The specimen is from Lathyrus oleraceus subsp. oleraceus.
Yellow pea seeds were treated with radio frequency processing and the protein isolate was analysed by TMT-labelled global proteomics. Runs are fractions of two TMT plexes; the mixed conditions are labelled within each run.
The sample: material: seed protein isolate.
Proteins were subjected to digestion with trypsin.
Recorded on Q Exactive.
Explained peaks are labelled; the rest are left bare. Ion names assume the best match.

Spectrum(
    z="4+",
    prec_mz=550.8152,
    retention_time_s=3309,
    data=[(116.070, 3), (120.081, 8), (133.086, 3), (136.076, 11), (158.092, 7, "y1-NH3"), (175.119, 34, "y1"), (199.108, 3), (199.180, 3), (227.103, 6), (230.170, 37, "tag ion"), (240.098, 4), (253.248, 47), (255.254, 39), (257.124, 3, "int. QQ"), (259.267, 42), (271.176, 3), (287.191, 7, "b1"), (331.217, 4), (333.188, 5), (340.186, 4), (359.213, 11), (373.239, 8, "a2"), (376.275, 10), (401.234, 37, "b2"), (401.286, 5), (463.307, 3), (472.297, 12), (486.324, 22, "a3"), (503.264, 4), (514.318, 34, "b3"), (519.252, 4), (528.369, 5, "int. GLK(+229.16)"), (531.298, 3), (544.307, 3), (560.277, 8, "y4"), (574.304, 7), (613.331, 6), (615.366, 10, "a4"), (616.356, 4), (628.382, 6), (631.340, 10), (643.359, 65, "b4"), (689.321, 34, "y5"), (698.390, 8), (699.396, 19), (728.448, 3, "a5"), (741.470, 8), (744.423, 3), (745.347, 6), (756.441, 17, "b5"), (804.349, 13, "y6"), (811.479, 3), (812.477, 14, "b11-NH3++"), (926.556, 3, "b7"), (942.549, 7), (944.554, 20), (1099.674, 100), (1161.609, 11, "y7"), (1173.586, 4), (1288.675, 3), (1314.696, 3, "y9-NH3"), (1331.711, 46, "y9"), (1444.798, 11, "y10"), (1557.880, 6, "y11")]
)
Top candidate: (+229.16)-GNLELLGLK(+229.16)N(+0.98)EQQER
Probability: 0.99
Modified residues: a TMT 6/10/11-plex tag on the N-terminus, a TMT 6/10/11-plex tag on K9 and deamidation on N10
Calculated monoisotopic mass: 2199.2265 Da
Order taken from the database: Q12-E14